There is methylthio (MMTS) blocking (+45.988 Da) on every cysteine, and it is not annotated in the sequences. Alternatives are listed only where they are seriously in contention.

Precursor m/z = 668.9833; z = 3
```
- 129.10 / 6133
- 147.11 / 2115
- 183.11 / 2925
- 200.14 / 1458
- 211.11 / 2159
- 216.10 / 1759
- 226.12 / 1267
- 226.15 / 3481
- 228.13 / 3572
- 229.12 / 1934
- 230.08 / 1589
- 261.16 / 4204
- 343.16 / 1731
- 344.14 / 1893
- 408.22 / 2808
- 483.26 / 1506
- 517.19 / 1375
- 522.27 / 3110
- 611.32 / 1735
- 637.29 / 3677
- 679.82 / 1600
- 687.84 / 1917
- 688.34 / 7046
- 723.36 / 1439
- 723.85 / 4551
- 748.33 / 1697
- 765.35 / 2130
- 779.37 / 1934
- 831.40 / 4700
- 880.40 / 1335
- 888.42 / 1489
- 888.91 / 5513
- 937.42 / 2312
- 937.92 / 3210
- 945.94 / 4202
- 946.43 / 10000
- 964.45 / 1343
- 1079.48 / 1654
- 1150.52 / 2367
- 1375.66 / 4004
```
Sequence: LN[Deamidated]DSQAPKADAQQN[Deamidated]NFNK
ID confidence: 70%
Other candidates: LNDSQAPKADAQQ[Deamidated]NNFNK selected as M+1 (15%); LN[Deamidated]DSQAPKADAQQNN[Deamidated]FNK (5%)
Neutral mass: 2003.928 Da
Fragment matches under the best match: 147.11 -> y1; 261.16 -> y2; 408.22 -> y3; 522.27 -> y4; 637.29 -> y5; 765.35 -> y6; 964.45 -> y8; 1079.48 -> y9; 1150.52 -> y10; 1375.66 -> y12; 688.34 -> y12^2+; 723.85 -> y13^2+; 831.40 -> y15^2+; 888.91 -> y16^2+; 946.43 -> y17^2+; 229.12 -> b2; 344.14 -> b3; 129.10 -> y1-H2O; 748.33 -> y6-NH3; 679.82 -> y12-NH3^2+; 779.37 -> y14-NH3^2+; 880.40 -> y16-NH3^2+; 937.42 -> y17-H2O^2+; 937.92 -> y17-NH3^2+; 211.11 -> b2-H2O; 200.14 -> internal KA; 216.10 -> internal SQ; 226.15 -> internal PK; 230.08 -> internal N[Deamidated]N; 483.26 -> internal PKADA; 611.32 -> internal PKADAQ

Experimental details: The proteins underwent trypsin digestion. Tandem mass spectra were obtained by HCD.